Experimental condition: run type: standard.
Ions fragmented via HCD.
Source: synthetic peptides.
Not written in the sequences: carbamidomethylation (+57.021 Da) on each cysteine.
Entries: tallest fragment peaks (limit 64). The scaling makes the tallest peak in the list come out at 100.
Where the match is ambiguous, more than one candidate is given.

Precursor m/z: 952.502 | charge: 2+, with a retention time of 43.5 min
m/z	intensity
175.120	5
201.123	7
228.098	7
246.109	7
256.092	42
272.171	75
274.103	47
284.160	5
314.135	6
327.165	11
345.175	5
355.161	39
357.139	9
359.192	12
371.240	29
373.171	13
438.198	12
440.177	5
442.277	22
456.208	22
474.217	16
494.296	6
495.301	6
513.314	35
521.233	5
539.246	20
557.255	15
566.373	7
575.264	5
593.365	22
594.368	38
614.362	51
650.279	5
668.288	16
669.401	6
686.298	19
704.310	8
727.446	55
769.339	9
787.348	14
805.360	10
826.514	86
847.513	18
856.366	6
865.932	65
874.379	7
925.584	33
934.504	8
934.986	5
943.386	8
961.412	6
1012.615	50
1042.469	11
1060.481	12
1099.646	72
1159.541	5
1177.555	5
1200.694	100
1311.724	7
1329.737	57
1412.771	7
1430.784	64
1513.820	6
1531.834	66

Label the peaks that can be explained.
| m/z | ion |
|---|---|
| 175.120 | y1 +R |
| 272.171 | y2 +P |
| 371.240 | y3 +V |
| 442.277 | y4 +A |
| 513.314 | y5 +A |
| 614.362 | y6 +T |
| 727.446 | y7 +L |
| 826.514 | y8 +V |
| 925.584 | y9 +V |
| 1012.615 | y10 +S |
| 1099.646 | y11 +S |
| 1200.694 | y12 +T |
| 1329.737 | y13 +E |
| 1430.784 | y14 +T |
| 1531.834 | y15 +T |
| 274.103 | b3 +DGT |
| 373.171 | b4 +V |
| 474.217 | b5 +T |
| 575.264 | b6 +T |
| 704.310 | b7 +E |
| 805.360 | b8 +T |
| 1177.555 | b12 |
| 1311.724 | y13-H2O |
| 1412.771 | y14-H2O |
| 1513.820 | y15-H2O |
| 256.092 | b3-H2O |
| 355.161 | b4-H2O |
| 456.208 | b5-H2O |
| 557.255 | b6-H2O |
| 686.298 | b7-H2O |
| 787.348 | b8-H2O |
| 874.379 | b9-H2O |
| 961.412 | b10-H2O |
| 1060.481 | b11-H2O |
| 1159.541 | b12-H2O |
| 246.109 | a3 |
| 345.175 | a4 |
| 201.123 | int. TV |
| 359.192 | int. GTVT |

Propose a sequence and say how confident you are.
DGTVTTETSSVVLTAAVPR
Probability correct: 99%

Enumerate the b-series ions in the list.
b3, b4, b5, b6, b7, b8 and b12.